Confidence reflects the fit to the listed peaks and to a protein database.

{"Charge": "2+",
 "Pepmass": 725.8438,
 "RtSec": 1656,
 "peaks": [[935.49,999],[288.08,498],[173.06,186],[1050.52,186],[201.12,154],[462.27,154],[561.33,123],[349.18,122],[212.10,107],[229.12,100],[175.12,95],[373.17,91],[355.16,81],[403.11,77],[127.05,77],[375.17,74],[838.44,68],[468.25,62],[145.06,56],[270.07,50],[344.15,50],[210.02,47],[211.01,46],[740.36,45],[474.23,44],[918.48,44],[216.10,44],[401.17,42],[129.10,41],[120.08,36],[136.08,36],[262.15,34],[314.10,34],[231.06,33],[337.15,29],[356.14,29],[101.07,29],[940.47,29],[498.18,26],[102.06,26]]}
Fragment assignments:
  175.12 y1
  262.15 y2
  349.18 y3
  462.27 y4
  561.33 y5
  838.44 y7
  935.49 y8
  468.25 y8²⁺
  1050.52 y9
  173.06 b2
  288.08 b3
  401.17 b4
  270.07 b3-H2O
  498.18 b5-H2O
  145.06 a2
  373.17 a4
  201.12 LS internal
  212.10 PN internal
  229.12 DL internal
  231.06 DD internal
  344.15 DDL internal
  375.17 PNY internal
  474.23 PNYV internal
  136.08 immonium Y
Peptide call: GDDLDPNYVLSSR
Assignment confidence: very strong, 99%
Theoretical neutral mass: 1449.6736 Da | Mass error: -0.4 ppm | Cleavages seen: 10 of 12 | Observed mass: 1449.673 Da

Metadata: The sample derives from Homo sapiens. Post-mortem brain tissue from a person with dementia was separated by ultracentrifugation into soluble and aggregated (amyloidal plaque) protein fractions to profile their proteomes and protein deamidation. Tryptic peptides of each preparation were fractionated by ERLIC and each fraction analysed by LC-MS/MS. The sample: run type: fraction series; material: post-mortem brain tissue; clinical group: dementia; fraction: ERLIC fraction 18. How were the ions fragmented? By HCD.